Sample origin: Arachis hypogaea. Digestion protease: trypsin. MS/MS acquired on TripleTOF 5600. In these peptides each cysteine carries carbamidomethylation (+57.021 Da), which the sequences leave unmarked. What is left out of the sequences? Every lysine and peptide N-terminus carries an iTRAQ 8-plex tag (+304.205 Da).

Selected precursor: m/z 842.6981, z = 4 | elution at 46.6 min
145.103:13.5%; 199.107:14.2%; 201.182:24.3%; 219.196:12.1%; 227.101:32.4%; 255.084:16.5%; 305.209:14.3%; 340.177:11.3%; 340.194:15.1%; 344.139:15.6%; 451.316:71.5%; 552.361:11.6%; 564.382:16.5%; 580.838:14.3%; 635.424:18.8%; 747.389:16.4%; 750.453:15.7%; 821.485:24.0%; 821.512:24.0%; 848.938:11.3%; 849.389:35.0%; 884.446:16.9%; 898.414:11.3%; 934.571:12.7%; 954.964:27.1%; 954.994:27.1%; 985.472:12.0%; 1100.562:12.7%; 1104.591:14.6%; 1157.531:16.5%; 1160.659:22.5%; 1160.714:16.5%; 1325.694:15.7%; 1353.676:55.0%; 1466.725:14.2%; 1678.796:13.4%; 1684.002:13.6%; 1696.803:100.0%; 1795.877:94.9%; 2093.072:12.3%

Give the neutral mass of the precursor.
The calculation (m/z − 1.00728) × 4 returns 3366.763 Da.

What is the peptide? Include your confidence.
1) NQEAHTN(deam)GPVLDDVLLADPEIADAIK: 95%

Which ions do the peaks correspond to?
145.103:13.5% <?>; 199.107:14.2% <int PE-CO>; 201.182:24.3% <?>; 219.196:12.1% <?>; 227.101:32.4% <int PE>; 255.084:16.5% <?>; 305.209:14.3% <tag ion>; 340.177:11.3% <?>; 340.194:15.1% <?>; 344.139:15.6% <?>; 451.316:71.5% <y1>; 552.361:11.6% <?>; 564.382:16.5% <?>; 580.838:14.3% <y8++>; 635.424:18.8% <y3>; 747.389:16.4% <b4>; 750.453:15.7% <y4>; 821.485:24.0% <?>; 821.512:24.0% <y5>; 848.938:11.3% <?>; 849.389:35.0% <?>; 884.446:16.9% <b5>; 898.414:11.3% <?>; 934.571:12.7% <y6>; 954.964:27.1% <?>; 954.994:27.1% <b15++>; 985.472:12.0% <?>; 1100.562:12.7% <?>; 1104.591:14.6% <?>; 1157.531:16.5% <b8>; 1160.659:22.5% <y8>; 1160.714:16.5% <?>; 1325.694:15.7% <?>; 1353.676:55.0% <b10>; 1466.725:14.2% <b11>; 1678.796:13.4% <b13-H2O>; 1684.002:13.6% <?>; 1696.803:100.0% <b13>; 1795.877:94.9% <b14>; 2093.072:12.3% <b17>

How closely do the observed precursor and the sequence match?
m/z calculated: 842.7015. Resulting error: -4.0 ppm.